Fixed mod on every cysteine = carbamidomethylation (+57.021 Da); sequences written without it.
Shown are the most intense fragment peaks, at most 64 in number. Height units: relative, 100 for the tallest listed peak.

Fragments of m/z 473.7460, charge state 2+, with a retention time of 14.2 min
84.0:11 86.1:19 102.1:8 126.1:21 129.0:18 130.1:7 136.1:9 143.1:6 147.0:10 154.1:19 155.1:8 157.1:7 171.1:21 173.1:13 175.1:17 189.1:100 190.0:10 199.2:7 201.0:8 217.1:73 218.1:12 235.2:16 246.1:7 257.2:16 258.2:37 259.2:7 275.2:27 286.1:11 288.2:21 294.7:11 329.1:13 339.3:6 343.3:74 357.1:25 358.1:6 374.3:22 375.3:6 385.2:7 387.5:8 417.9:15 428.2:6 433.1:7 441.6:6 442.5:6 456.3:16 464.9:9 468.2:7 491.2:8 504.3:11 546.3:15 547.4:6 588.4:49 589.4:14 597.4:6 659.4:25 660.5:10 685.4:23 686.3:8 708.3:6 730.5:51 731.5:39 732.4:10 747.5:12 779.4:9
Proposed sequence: SEAADVVQK
Confidence: very strong
Molecular formula: C39H67N11O16
Calculated monoisotopic mass: 945.4767 Da
Mass error: +0.8 ppm
Share of listed intensity explained: 46%
Bonds covered: 6 of 8
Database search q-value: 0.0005
Neutral mass: 945.477 Da
Peak annotations: y1+ 147.0; y2+ 275.2; y3+ 374.3; y5+ 588.4; y5++ 294.7; y6+ 659.4; y7+ 730.5; b2+ 217.1; b3+ 288.2; y2-H2O+ 257.2; y2-NH3+ 258.2; b2-H2O+ 199.2; a2+ 189.1; y4-NH3+ or b5-H2O+ 456.3; precursor-H2O++ 464.9; y3+ M+1 375.3; y5+ M+1 589.4; y6+ M+1 660.5

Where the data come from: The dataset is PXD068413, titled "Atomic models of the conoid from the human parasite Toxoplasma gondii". Sample species: Toxoplasma gondii. Digestion: trypsin. Recorded on Orbitrap Eclipse. MS2 resolution: low (0.5 m/z tolerance).